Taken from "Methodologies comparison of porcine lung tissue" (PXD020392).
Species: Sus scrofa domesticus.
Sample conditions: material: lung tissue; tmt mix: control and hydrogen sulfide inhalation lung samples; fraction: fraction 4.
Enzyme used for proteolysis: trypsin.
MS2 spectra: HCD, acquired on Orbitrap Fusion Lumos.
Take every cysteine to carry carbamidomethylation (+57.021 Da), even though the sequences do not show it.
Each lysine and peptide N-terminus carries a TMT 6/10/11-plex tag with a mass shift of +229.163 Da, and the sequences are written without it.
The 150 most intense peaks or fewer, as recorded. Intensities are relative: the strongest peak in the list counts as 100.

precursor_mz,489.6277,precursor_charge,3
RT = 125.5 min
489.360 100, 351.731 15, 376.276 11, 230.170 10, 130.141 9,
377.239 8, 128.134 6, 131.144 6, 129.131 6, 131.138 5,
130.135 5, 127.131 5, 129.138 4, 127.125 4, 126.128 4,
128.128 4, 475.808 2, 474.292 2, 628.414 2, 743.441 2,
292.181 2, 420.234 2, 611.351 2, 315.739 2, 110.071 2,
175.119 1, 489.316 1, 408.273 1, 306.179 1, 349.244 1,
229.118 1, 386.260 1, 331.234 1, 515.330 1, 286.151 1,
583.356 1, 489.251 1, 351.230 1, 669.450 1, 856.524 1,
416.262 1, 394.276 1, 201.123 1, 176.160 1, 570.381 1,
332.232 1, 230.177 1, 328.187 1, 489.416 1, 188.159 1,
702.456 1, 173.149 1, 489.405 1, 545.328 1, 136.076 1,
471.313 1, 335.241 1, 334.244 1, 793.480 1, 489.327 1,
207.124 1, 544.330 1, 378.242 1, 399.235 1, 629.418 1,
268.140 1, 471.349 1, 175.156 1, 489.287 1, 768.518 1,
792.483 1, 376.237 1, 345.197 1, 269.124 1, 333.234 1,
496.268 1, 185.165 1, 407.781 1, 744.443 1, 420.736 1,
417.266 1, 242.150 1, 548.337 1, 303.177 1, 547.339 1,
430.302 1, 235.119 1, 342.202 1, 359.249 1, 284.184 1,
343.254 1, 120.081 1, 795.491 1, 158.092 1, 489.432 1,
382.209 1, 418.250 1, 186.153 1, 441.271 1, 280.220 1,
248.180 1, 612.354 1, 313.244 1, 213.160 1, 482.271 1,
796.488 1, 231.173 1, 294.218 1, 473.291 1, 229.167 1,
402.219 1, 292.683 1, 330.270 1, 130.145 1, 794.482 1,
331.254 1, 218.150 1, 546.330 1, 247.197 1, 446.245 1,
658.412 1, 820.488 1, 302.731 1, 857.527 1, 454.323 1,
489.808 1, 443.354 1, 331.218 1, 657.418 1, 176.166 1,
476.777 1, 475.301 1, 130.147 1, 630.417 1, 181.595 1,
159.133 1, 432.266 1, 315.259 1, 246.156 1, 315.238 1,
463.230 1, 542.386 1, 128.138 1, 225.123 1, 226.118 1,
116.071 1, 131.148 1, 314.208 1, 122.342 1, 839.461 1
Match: FPHIDLVIQR (99%)
Precursor error: +0.3 ppm
Backbone bonds with an ion: 9 of 9
Measured neutral mass: 1465.861 Da
Order not fixed by the main ion series: none
Fragment ions:
175.119,y1
303.177,y2
416.262,y3
515.330,y4
628.414,y5
743.441,y6
856.524,y7
377.239,b1
474.292,b2
611.351,b3
306.179,b3(2+)
839.461,b5
420.234,b5(2+)
476.777,b6(2+)
158.092,y1-NH3
286.151,y2-NH3
399.235,y3-NH3
349.244,a1
583.356,a3
328.187,int. DLV
342.202,int. IDL
441.271,int. IDLV
463.230,int. PHID
110.071,immonium H
120.081,immonium F
230.170,cleaved tag
126.128,reporter
127.125,reporter
127.131,reporter
128.128,reporter
128.134,reporter
128.138,reporter
129.131,reporter
129.138,reporter
130.135,reporter
130.141,reporter
130.145,reporter
130.147,reporter
131.138,reporter
131.144,reporter
131.148,reporter
231.173,cleaved tag+i
378.242,b1+i
417.266,y3+i
420.736,b5(2+)+i
612.354,b3+i
629.418,y5+i
630.417,y5+2i
744.443,y6+i
857.527,y7+i